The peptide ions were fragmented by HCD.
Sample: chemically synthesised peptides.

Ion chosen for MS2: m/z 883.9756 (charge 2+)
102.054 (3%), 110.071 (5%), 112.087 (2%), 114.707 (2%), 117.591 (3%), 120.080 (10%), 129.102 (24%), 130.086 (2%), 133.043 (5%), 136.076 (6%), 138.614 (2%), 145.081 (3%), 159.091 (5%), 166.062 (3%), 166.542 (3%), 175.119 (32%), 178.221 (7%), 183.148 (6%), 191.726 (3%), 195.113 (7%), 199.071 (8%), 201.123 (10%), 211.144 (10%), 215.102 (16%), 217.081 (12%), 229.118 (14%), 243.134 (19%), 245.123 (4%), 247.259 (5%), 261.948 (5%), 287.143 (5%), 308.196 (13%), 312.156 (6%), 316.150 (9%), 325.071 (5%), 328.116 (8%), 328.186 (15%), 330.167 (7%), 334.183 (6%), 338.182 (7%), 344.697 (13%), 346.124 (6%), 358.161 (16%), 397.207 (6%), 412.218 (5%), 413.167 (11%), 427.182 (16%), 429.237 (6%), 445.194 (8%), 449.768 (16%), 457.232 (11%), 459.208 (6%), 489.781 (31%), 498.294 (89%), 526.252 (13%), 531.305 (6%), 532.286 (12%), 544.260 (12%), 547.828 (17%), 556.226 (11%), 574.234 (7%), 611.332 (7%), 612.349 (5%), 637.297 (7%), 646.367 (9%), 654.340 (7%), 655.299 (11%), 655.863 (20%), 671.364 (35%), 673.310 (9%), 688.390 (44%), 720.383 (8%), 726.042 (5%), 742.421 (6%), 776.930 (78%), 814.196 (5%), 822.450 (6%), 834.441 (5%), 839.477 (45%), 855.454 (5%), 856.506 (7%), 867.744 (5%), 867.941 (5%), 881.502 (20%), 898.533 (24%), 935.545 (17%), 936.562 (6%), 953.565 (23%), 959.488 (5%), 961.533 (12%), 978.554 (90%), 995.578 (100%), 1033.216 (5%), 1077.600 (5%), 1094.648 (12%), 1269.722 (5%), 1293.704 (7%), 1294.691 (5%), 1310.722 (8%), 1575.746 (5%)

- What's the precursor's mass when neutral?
  From (m/z − 1.00728) × 2 we get 1765.937 Da.

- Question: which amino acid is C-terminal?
  Arginine, i.e. R.

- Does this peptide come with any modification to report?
  None to report.

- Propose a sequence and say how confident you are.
  VDLESEVPPLPPRYR (confident)

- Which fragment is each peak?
  995.578 (y(8)) | 978.554 (y(8)-NH3) | 498.294 (y(8)^2+) | 776.930 (y(13)^2+) | 688.390 (y(5)) | 671.364 (y(5)-NH3) | 175.119 (y(1)) | 489.781 (y(8)-NH3^2+) | 898.533 (y(7)) | 881.502 (y(7)-NH3) | 655.863 (y(11)^2+) | 243.134 (int(LE)) | 547.828 (y(9)^2+) | 215.102 (b(2)) | 449.768 (y(7)^2+) | 358.161 (int(DLE)) | 328.186 (b(3)) | 229.118 (int(DL)) | 526.252 (b(5)-H2O) | 308.196 (int(PPL)) | 544.260 (b(5)) | 217.081 (int(ES)) | 1094.648 (y(9)) | 457.232 (b(4)) | 655.299 (b(6)-H2O) | 211.144 (int(PL)) | 201.123 (int(DL-CO)) | 316.150 (int(SEV)) | 673.310 (b(6)) | 445.194 (int(DLES)) | 720.383 (y(12)^2+) | 328.116 (int(ESE-H2O)) | 1310.722 (y(11)) | 199.071 (int(ES-H2O)) | 1293.704 (y(11)-NH3) | 330.167 (int(LES)) | 195.113 (int(PP)) | 338.182 (y(2)) | 459.208 (int(LESE)) | 429.237 (a(4)) | 312.156 (int(LES-H2O)) | 136.076 (immonium Y) | 183.148 (int(PL-CO)) | 346.124 (int(ESE)) | 834.441 (y(14)^2+) | 612.349 (y(10)^2+) | 102.054 (immonium E) | 112.087 (immonium R-NH3)

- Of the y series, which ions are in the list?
  y1, y2, y5, y7, y8, y9, y10, y11, y12, y13 and y14.